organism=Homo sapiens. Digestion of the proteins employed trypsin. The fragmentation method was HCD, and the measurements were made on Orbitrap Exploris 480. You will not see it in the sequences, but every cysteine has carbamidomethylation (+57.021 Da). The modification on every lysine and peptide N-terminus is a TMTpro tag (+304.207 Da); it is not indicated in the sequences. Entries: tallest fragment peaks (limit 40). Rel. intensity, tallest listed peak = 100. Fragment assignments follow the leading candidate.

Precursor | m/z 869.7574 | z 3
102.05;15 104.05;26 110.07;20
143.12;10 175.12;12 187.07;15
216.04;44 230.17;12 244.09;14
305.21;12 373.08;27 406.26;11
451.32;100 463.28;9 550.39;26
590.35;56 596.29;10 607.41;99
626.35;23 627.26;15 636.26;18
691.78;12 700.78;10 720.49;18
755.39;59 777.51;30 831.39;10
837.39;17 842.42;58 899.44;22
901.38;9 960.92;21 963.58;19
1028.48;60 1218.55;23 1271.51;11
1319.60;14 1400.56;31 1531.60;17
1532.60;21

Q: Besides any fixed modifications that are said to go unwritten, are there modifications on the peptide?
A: Yes. Reportable: phosphorylation on Y8.

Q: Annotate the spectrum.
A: 102.05 E immonium | 104.05 M immonium | 187.07 int GE | 216.04 Y(ph) immonium | 244.09 int GEG | 305.21 intact tag | 373.08 int EY(+79.97) | 406.26 b1 | 451.32 y1 | 463.28 b2 | 550.39 y2 | 607.41 y3 | 626.35 b3 | 720.49 y4 | 755.39 b4 | 777.51 y5 | 842.42 b5 | 899.44 b6 | 963.58 y7 | 1028.48 b7 | 1271.51 b8 | 1400.56 b9 | 1531.60 b10 | 1532.60 b10 iso1

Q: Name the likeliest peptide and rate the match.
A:
1. TGYESGEY(+79.97)EMLGEGLGVK 0.99

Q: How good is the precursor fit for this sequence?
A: The theoretical m/z is 869.7564, which gives an error of +1.2 ppm.

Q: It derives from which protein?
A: Dynactin subunit 2 (DCTN2, Q13561), residues 79 to 96.

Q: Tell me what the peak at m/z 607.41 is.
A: m/z 607.41 is labelled y3, which refers to the last 3 residues (GVK), charge 1+.